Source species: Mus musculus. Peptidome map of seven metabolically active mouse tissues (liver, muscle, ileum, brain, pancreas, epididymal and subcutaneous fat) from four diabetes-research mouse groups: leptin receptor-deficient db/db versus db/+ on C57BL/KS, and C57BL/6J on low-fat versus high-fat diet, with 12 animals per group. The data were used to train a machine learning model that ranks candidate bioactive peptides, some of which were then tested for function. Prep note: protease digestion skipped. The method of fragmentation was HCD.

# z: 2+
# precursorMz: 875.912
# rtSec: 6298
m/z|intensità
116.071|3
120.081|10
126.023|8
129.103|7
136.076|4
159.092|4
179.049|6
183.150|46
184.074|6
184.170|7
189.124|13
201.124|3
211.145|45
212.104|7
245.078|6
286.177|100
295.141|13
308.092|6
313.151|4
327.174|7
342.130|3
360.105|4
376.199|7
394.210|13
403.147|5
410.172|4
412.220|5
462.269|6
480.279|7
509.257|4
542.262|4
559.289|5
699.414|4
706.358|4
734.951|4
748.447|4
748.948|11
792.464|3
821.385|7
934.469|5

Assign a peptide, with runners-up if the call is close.
NPTVFFDITADDEPLG
Chance of being right: 0.99

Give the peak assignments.
120.08 -> Imm-F | 183.15 -> PL-CO internal | 189.12 -> y2 | 201.12 -> TV internal | 211.15 -> PL internal | 212.10 -> b2 | 245.08 -> DE internal | 286.18 -> y3 | 295.14 -> b3-H2O | 313.15 -> b3 | 342.13 -> DEP internal | 360.11 -> DDE internal | 394.21 -> b4-H2O | 403.15 -> TADD internal | 410.17 -> FFD internal | 412.22 -> b4 | 542.26 -> b5-NH3 | 559.29 -> b5 | 706.36 -> b6 | 821.39 -> b7 | 934.47 -> b8

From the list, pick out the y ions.
y2 and y3.